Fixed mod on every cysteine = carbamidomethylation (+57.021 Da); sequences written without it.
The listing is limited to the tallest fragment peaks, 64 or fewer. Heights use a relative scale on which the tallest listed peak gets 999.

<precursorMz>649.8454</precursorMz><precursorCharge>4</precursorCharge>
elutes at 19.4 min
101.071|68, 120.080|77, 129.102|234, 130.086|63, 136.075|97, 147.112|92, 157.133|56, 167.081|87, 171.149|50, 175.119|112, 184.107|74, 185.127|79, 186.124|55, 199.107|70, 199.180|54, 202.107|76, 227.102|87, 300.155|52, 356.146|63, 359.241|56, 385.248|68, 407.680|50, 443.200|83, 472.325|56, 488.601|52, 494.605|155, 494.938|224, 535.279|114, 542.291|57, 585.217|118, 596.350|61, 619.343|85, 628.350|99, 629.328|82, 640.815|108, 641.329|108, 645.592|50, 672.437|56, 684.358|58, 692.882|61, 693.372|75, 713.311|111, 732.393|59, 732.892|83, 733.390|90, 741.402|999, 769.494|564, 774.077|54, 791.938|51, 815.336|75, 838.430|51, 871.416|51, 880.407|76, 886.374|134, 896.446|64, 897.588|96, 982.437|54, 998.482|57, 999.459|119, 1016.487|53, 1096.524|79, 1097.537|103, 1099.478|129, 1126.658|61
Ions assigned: 175.119 -> y1 | 359.241 -> y3 | 472.325 -> y4 | 672.437 -> y6 | 769.494 -> y7 | 385.248 -> y7 2+ | 897.588 -> y8 | 1126.658 -> y10 | 628.350 -> y11 2+ | 692.882 -> y12 2+ | 741.402 -> y13 2+ | 494.605 -> y13 3+ | 1016.487 -> b10 | 619.343 -> y11-H2O 2+ | 684.358 -> y12-NH3 2+ | 732.393 -> y13-H2O 2+ | 732.892 -> y13-NH3 2+ | 815.336 -> b8-NH3 | 407.680 -> b8-H2O 2+ | 886.374 -> b9-NH3 | 443.200 -> b9-H2O 2+ | 998.482 -> b10-H2O | 999.459 -> b10-NH3 | 1097.537 -> b11-H2O | 101.071 -> a1 | 157.133 -> int. AL-CO | 185.127 -> int. AL | 186.124 -> int. GK | 199.107 -> int. PT | 227.102 -> int. PE | 300.155 -> int. DAL | 356.146 -> int. PEE | 585.217 -> int. PEEND | 713.311 -> int. PEENDK | 494.938 -> y13 3+ isotope | 733.390 -> y13-NH3 2+ isotope
Match: QMQSGGKDALVPEENDKPTVIALR
Conf.: 90%
Not ruled out: none
PTMs: none
Elemental formula: C110H186N32O38S
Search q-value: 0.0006
Protein: DNA-directed RNA polymerase subunit omega (rpoZ, Q9KNM3)
Residues: 29-52
Species: Vibrio cholerae
Observed mass: 2595.352 Da
Order not shown by the fragments: Q1-L10, N15-D16, T19-V20, A22-L23

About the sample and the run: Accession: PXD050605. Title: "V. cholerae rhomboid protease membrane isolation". The sample was prepared from Vibrio cholerae O1 biovar El Tor str. N16961. Sample details: strain: N16961; material: membrane fraction; fraction: gel band 10. The protease here was trypsin. Spectra from Orbitrap Fusion Lumos.